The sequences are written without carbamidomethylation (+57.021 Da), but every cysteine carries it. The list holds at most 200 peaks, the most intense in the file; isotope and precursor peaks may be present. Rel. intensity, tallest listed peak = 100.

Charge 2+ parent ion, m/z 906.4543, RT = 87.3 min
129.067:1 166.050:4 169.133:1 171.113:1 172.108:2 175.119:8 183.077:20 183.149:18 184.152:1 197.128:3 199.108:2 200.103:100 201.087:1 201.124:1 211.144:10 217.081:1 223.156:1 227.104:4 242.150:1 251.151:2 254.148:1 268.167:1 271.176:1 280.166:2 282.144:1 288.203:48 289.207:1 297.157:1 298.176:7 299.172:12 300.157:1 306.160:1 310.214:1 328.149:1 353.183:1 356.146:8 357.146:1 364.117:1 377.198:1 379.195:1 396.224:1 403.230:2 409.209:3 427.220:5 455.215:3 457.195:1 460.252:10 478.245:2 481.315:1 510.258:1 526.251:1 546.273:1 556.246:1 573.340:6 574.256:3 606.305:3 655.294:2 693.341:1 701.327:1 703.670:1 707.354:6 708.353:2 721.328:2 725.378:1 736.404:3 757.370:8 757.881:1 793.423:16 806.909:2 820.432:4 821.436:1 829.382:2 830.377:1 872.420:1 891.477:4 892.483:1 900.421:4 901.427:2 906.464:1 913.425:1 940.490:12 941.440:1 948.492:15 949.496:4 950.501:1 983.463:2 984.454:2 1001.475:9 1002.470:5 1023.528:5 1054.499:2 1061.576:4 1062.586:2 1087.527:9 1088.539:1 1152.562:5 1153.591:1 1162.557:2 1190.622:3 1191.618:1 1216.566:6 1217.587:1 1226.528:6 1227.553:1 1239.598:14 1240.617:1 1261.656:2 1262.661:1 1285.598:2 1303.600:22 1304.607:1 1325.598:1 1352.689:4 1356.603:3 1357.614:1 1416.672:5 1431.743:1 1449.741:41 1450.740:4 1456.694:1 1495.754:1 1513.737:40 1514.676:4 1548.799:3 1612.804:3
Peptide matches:
1) AQVPLSEM(ox)FGYIGDLR (secure)
Modified residues: oxidation on M8 | Elemental formula: C81H126N20O25S | Theoretical neutral mass: 1810.8924 Da | Share of listed intensity explained: 78% | Cleavages seen: 14 of 15 | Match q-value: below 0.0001 | Source protein: Elongation factor G (fusA, A0A4Y4B0X9) | Residues the ladder does not order: A1-Q2
Ion assignments:
m/z 175.119: y1
m/z 288.203: y2
m/z 403.230: y3
m/z 460.252: y4
m/z 573.340: y5
m/z 736.404: y6
m/z 793.423: y7
m/z 940.490: y8
m/z 1087.527: y9
m/z 1216.566: y10
m/z 1303.600: y11
m/z 1416.672: y12
m/z 1513.737: y13
m/z 757.370: y13²⁺
m/z 1612.804: y14
m/z 806.909: y14²⁺
m/z 200.103: b2
m/z 299.172: b3
m/z 396.224: b4
m/z 725.378: b7
m/z 872.420: b8
m/z 1023.528: y9-CH4SO
m/z 1152.562: y10-CH4SO
m/z 1239.598: y11-CH4SO
m/z 1285.598: y11-H2O
m/z 1352.689: y12-CH4SO
m/z 1449.741: y13-CH4SO
m/z 1548.799: y14-CH4SO
m/z 183.077: b2-NH3
m/z 282.144: b3-NH3
m/z 379.195: b4-NH3
m/z 1001.475: b9-H2O
m/z 172.108: a2
m/z 271.176: a3
m/z 169.133: int VP-CO
m/z 171.113: int IG
m/z 183.149: int PL-CO
m/z 197.128: int VP
m/z 201.124: int LS
m/z 211.144: int PL
m/z 217.081: int SE
m/z 280.166: int PLS-H2O
m/z 298.176: int PLS
m/z 310.214: int VPL
m/z 364.117: int SEM(ox)
m/z 427.220: int PLSE
m/z 574.256: int PLSEM(ox)
m/z 721.328: int PLSEM(ox)F
m/z 184.152: int PL-CO iso1
m/z 289.207: y2 iso1
m/z 1002.470: b9-H2O iso1
m/z 1088.539: y9 iso1
m/z 1304.607: y11 iso1
m/z 1450.740: y13-CH4SO iso1

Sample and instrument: Derived from Microbacterium sp. Proteins were proteolysed with trypsin. Tandem mass spectra were obtained on Q Exactive HF.